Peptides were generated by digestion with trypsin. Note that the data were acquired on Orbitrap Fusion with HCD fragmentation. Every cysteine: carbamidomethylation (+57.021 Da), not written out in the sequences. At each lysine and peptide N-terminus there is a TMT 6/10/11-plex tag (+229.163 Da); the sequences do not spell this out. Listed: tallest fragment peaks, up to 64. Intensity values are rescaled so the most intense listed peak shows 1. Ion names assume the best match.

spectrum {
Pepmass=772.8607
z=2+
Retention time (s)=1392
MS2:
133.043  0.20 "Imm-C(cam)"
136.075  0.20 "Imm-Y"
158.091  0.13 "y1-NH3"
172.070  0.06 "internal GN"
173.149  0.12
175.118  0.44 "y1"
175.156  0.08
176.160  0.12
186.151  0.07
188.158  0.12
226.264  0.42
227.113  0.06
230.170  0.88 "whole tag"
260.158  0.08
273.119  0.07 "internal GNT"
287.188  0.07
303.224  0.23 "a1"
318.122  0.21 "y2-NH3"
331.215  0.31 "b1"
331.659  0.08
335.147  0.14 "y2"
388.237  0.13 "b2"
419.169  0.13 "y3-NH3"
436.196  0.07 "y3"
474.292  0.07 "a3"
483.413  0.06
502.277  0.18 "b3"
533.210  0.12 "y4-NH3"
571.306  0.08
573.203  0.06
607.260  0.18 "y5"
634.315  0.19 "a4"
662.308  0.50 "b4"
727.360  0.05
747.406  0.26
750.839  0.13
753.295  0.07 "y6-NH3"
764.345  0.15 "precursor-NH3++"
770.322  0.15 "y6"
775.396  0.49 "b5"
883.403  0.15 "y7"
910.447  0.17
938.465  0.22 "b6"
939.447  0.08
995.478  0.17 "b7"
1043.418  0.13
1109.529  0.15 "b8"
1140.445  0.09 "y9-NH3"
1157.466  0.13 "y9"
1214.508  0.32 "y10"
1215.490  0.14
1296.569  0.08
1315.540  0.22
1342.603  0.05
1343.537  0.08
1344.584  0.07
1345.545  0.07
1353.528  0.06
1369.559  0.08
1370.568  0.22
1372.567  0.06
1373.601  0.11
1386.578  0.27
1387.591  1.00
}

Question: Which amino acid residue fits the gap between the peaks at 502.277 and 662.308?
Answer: Gap 160.031: cysteine (C) with carbamidomethylation, residue mass 160.031.

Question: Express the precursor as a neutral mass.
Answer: Mass (neutral) 1543.707 Da, computed as (m/z − 1.00728) × 2.

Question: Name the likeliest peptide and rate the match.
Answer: TGNCLYGNTCR
Estimated probability: 0.99

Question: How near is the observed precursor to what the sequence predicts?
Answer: The theoretical value, m/z 772.8610, yields a relative error of -0.4 ppm.

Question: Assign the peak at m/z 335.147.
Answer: For m/z 335.147, the assignment is y2: the last 2 residues (CR), charge 1+.

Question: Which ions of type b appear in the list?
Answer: b1, b2, b3, b4, b5, b6, b7 and b8.